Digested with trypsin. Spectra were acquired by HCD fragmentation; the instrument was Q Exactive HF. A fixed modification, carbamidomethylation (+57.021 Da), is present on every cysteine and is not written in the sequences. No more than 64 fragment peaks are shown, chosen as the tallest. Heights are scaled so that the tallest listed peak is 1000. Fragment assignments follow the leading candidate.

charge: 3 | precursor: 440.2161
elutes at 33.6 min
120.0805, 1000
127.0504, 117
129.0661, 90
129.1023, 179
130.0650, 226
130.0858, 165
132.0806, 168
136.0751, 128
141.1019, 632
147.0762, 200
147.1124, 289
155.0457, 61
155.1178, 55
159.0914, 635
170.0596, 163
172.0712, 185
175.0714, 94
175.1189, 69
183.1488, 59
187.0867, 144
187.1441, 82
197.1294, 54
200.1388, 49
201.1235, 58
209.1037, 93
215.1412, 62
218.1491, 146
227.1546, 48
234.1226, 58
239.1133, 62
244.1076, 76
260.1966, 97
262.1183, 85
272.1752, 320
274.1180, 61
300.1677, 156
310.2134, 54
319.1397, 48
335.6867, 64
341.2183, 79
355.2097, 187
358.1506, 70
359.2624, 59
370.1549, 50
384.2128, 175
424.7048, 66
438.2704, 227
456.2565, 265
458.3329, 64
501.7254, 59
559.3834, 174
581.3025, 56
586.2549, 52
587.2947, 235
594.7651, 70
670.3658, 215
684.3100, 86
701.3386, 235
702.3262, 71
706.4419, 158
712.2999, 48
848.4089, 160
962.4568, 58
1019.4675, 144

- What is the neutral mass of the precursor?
  M = (m/z − 1.00728) × 3 = 1317.626 Da.

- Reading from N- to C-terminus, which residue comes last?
  K (lysine).

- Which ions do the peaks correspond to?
  147.1124 y1
218.1491 y2
355.2097 y3
456.2565 y4
587.2947 y5
701.3386 y6
848.4089 y7
424.7048 y7++
962.4568 y8
1019.4675 y9
300.1677 b2
129.1023 y1-H2O
130.0858 y1-NH3
200.1388 y2-H2O
201.1235 y2-NH3
684.3100 y6-NH3
501.7254 y9-NH3++
594.7651 y10-NH3++
272.1752 a2
172.0712 int(GN)
209.1037 int(HA)
234.1226 int(NF-CO)
239.1133 int(TH)
244.1076 int(WG)
262.1183 int(NF)
319.1397 int(GNF)
358.1506 int(WGN)
370.1549 int(MTH)
120.0805 imm F
159.0914 imm W

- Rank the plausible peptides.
  LWGNFNMTHAK [confident, 99%]

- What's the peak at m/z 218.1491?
  m/z 218.1491, ion y2, the last 2 residues (AK), charge 1+.